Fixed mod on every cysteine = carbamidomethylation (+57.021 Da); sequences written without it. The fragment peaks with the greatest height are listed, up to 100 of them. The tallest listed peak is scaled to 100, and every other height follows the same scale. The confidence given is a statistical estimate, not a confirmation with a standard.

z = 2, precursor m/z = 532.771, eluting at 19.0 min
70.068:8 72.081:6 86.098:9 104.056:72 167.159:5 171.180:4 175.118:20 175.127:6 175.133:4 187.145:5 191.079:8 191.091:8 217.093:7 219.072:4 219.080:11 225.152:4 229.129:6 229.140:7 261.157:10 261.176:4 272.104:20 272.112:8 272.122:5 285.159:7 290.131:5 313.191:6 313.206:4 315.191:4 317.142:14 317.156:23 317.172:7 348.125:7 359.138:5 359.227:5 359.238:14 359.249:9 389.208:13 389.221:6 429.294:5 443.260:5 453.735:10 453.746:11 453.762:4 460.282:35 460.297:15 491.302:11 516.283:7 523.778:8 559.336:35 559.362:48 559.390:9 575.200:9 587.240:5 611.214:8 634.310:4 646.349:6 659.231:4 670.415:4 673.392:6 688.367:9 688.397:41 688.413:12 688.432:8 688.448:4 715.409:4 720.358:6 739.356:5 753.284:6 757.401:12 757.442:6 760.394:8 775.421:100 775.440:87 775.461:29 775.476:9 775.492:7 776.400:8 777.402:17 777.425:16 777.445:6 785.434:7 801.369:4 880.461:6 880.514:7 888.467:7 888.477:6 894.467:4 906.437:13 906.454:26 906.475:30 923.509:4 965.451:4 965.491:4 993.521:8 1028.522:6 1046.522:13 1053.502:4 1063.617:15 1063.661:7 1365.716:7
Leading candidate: ASMSEVTLAR [firm, 99%]
PTMs: none
Formula: C43H77N13O16S
Explained intensity: 31%
Protein: CRP-like cAMP-activated global transcriptional regulator (D3105_22645, A0A2U8NNR7)
Protein positions: 24-33
Organism: Streptomyces globisporus
Measured neutral mass: 1063.527 Da
Residues whose order the peaks leave open: L8-A9
Peak assignments:
72.081	imm. V
86.098	imm. L/I
175.118	y1
229.129	y2-NH3
272.104	b3-H2O
359.138	b4-H2O
359.238	y3
443.260	y4-NH3
453.735	y8²⁺
460.282	y4
523.778	prec-H2O²⁺
559.362	y5
587.240	b6-H2O
688.397	y6
775.440	y7
801.369	b8-H2O
888.467	y8-H2O
906.475	y8
993.521	y9

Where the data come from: Sample source (organism): Streptomyces globisporus. Streptomyces isolates from the rhizosphere of wild medicinal plants are screened for novel bioactive compounds, with shotgun proteomics used to support discovery and characterization. Isolates were grown in ISP-4 broth for three days and their intracellular proteins were profiled. Experimental condition: material: mycelium; setting: rhizosphere isolate of wild medicinal plants; medium: ISP-4 broth; time: 3 days growth; extract: intracellular proteins, tryptic digest. The protease used was trypsin. Acquisition instrument: TripleTOF 5600.